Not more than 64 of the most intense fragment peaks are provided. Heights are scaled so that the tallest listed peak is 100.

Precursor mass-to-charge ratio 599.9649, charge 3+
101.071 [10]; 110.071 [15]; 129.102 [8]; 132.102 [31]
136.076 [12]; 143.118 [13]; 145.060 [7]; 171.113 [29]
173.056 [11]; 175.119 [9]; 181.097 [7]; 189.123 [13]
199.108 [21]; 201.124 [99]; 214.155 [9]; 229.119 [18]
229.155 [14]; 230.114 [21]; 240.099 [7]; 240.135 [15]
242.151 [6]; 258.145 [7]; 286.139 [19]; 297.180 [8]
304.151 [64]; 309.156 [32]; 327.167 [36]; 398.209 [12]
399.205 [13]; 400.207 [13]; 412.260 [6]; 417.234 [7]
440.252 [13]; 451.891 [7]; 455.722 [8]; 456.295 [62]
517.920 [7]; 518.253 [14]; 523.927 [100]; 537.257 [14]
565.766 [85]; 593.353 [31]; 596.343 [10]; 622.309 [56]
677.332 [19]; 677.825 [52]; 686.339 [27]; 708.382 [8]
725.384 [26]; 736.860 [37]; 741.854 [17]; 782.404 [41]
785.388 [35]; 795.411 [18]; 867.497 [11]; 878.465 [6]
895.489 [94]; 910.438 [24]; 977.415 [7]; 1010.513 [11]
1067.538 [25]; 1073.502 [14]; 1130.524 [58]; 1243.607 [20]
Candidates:
1. DLPTQIGYDSDHPLAR (confident)
Molecular formula: C78H120N22O27 | Precursor error: +2.0 ppm | Intensity explained: 69% | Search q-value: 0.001 | Observed mass: 1796.873 Da | Stretches of unproven order: D1-L2, P13-A15
Identified fragments: y1 +R at 175.119, y4 +PLA at 456.295, y5 +H at 593.353, y5(2+) at 297.180, y6 +D at 708.382, y7 +S at 795.411, y7(2+) at 398.209, y8 +D at 910.438, y8(2+) at 455.722, y9 +Y at 1073.502, y9(2+) at 537.257, y10 +G at 1130.524, y10(2+) at 565.766, y11 +I at 1243.607, y11(2+) at 622.309, y12(2+) +Q at 686.339, y13(2+) +T at 736.860, y14(2+) +P at 785.388, y14(3+) at 523.927, b2 +DL at 229.119, b7 at 725.384, y12-H2O(2+) at 677.332, y12-NH3(2+) at 677.825, a2 at 201.124, internal IG-CO at 143.118, internal IG at 171.113, internal PT-H2O at 181.097, internal PT at 199.108, internal QI-CO at 214.155, internal TQ at 230.114, internal QI at 242.151, internal PTQ-H2O at 309.156, internal PTQ at 327.167, internal LPTQ at 440.252, immonium Q at 101.071, immonium H at 110.071, immonium Y at 136.076

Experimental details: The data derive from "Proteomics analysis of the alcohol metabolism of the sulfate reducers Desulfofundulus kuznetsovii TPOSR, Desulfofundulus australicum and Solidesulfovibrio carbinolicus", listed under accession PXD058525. Label-free proteomics of sulfate-reducing bacteria grown on different alcohols as electron donors, with lactate as a non-alcohol control, to identify the alcohol dehydrogenases and aldehyde oxidoreductases used. Desulfofundulus kuznetsovii TPOSR was grown on methanol, ethanol, propanediols, butanol, pentanol and heptanol, with and without cobalt and vitamin B12. Desulfofundulus australicum and Solidesulfovibrio carbinolicus were grown on methanol, ethanol and lactate, in biological triplicates. The enzyme used for digestion was trypsin. Measured on Orbitrap Exploris 480 (HCD).